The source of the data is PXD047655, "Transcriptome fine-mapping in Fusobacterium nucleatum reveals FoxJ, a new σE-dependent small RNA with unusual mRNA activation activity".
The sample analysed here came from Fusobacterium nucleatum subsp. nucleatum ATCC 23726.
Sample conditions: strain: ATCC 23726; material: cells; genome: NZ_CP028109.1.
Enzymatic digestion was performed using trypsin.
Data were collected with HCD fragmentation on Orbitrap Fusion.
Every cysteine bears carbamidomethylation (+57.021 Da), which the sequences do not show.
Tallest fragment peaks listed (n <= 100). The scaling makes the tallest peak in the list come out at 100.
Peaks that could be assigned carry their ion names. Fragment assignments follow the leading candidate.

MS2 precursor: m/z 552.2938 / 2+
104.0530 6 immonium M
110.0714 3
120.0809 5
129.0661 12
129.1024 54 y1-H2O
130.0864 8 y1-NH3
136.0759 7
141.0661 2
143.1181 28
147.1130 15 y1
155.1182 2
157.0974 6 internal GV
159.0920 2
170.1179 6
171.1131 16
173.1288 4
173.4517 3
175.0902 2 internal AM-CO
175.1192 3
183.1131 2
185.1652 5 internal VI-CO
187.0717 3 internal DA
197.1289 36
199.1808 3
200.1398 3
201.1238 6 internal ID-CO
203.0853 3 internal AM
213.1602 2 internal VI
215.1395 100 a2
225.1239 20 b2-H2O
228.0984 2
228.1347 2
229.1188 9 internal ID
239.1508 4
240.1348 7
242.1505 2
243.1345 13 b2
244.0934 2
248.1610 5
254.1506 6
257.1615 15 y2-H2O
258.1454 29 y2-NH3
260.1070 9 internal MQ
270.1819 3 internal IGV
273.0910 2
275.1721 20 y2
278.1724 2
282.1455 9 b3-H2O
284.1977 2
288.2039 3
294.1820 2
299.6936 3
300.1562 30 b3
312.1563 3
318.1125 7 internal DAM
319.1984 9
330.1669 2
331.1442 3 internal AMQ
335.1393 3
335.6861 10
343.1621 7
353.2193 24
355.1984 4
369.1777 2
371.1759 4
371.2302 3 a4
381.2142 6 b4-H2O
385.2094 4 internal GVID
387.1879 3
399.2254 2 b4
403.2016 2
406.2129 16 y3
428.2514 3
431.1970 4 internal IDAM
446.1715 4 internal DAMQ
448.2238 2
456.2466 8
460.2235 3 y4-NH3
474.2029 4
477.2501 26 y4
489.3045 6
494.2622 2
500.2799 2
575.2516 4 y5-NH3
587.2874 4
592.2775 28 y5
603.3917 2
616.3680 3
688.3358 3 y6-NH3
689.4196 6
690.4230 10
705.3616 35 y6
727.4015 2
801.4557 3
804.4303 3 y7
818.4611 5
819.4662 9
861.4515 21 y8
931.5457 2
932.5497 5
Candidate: EIGVIDAMQK [near certain, 99%]
Formula: C47H82N12O16S
Explained intensity: 62%
Backbone bonds with an ion: 8 of 9
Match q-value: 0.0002
Protein: 3-oxoacyl-(Acyl carrier protein) synthase III (fabH2, D5RCS7)
Protein positions: 156-165
Taxon: Fusobacterium nucleatum
Neutral mass: 1102.573 Da
Residues whose order the peaks leave open: E1-I2
Likely co-fragmented peptide: AVIESIGIATK/2 at m/z 551.33, with b2 171.1131, y2 248.1610, b3 284.1977, y3 319.1984, y5 489.3045, y7 689.4196, y8 818.4611, y9 931.5457